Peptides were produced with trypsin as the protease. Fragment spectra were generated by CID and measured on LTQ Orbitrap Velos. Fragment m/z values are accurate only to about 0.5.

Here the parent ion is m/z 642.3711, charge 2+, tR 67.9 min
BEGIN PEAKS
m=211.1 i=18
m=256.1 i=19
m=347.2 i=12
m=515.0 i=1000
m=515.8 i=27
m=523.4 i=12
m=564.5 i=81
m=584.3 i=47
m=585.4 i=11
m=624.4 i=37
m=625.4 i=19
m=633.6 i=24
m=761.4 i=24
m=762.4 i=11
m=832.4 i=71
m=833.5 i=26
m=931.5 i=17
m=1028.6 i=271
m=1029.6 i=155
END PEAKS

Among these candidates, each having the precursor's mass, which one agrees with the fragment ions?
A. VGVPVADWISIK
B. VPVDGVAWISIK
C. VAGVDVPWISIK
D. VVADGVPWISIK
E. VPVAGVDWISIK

It is A, VGVPVADWISIK. Match counts for b and y ions: 9 for A, 1 for B, 1 for C, 1 for D and 3 for E.

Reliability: near certain, 99%
Fragment assignments:
y3: 347.2
y6: 761.4
y7: 832.4
y8: 931.5
y9: 1028.6
y9++: 515.0
y10++: 564.5
b6: 523.4
precursor-H2O++: 633.6
y6 iso1: 762.4
y7 iso1: 833.5
y9 iso1: 1029.6